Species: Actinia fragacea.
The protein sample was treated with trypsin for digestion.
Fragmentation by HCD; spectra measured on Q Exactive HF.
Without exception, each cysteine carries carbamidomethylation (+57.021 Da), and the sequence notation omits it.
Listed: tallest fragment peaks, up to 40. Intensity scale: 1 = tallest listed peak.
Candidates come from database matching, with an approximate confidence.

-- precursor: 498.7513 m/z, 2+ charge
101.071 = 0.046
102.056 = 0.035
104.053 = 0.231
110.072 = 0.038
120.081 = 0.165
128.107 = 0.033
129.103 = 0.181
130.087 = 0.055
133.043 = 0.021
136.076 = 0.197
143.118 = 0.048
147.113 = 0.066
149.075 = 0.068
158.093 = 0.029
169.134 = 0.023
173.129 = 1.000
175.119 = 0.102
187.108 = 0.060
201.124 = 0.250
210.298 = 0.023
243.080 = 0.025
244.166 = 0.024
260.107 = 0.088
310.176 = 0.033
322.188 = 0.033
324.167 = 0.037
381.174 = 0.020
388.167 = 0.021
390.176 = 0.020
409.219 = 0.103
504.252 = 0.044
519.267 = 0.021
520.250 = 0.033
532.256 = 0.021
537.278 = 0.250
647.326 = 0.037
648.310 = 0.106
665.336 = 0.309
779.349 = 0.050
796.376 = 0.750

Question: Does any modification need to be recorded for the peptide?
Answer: The answer is no.

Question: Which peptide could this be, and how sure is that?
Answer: SIMQQSFR [0.99]

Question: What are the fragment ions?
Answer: y1 at 175.119, y2 at 322.188, y3 at 409.219, y4 at 537.278, y5 at 665.336, y6 at 796.376, b2 at 201.124, y1-NH3 at 158.093, y4-H2O at 519.267, y4-NH3 at 520.250, y5-H2O at 647.326, y5-NH3 at 648.310, y5-H2O++ at 324.167, y6-NH3 at 779.349, y6-NH3++ at 390.176, a2 at 173.129, internal-MQ at 260.107, internal-MQQ at 388.167, Imm-Q at 101.071, Imm-M at 104.053, Imm-F at 120.081

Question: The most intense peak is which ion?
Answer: You are looking at a2 at m/z 173.129, which corresponds to the first 2 residues (SI), charge 1+, minus CO.

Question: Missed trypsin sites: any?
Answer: No.

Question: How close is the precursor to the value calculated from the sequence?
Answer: Against the calculated m/z of 498.7502, the error is +2.2 ppm.

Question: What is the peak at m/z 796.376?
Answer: The identity of the m/z 796.376 peak is y6: the last 6 residues (MQQSFR), charge 1+.